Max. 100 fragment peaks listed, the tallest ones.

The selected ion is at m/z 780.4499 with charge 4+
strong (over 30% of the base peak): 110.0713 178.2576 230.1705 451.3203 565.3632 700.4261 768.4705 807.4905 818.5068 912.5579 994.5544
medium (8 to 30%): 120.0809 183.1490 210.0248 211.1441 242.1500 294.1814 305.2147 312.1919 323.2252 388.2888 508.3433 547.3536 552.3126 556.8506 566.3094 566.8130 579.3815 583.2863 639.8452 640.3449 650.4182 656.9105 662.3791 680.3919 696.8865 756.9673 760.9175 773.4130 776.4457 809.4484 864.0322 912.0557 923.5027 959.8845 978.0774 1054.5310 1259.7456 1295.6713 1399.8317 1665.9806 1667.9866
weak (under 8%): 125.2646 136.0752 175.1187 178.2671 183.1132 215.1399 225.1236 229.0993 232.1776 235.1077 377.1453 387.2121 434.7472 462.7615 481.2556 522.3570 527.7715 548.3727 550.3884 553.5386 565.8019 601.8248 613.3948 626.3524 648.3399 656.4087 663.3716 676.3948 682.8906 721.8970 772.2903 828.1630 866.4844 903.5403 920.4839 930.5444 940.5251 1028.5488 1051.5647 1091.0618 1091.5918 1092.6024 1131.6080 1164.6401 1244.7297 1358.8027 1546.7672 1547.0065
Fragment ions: 912.56 y12^2, 700.43 y8^2, 807.49 y10^2, 451.32 y1, 565.36 y3, 756.97 y9^2, 120.08 imm. F, 864.03 y11^2, 656.91 y7^2, 662.38 y4-18, 294.18 int. PLT-18, 242.15 b2, 680.39 y4, 1295.67 b9, 312.19 int. PLT, 305.21 cleaved tag, 556.85 y5^2, 508.34 y2, 809.45 int. K[TMTpro]DFN, 1399.83 y8, 978.08 y13^2, 547.35 y3-18, 959.88 y19^3, 613.39 y6^2, 663.37 y4-17, 225.12 b2-17, 1164.64 b8, 648.34 b9^2, 377.15 int. DFN
Proposed sequence: LQGGK[TMTpro]DFNMPLTISSLK[TMTpro]DGGK[TMTpro] - confident
Modified residues: a TMTpro tag on K5, a TMTpro tag on K17 and a TMTpro tag on K21 | Monoisotopic mass: 3117.7678 Da | Precursor error: +0.9 ppm | Intensity explained: 43% | Bonds covered: 14 of 20 | Taxon: Mus musculus | Measured neutral mass: 3117.770 Da

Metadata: The origin of the sample is Mus musculus. Sample details: material: heart. The proteins had been digested by trypsin. Tandem mass spectra were obtained on Orbitrap Fusion Lumos by means of HCD fragmentation.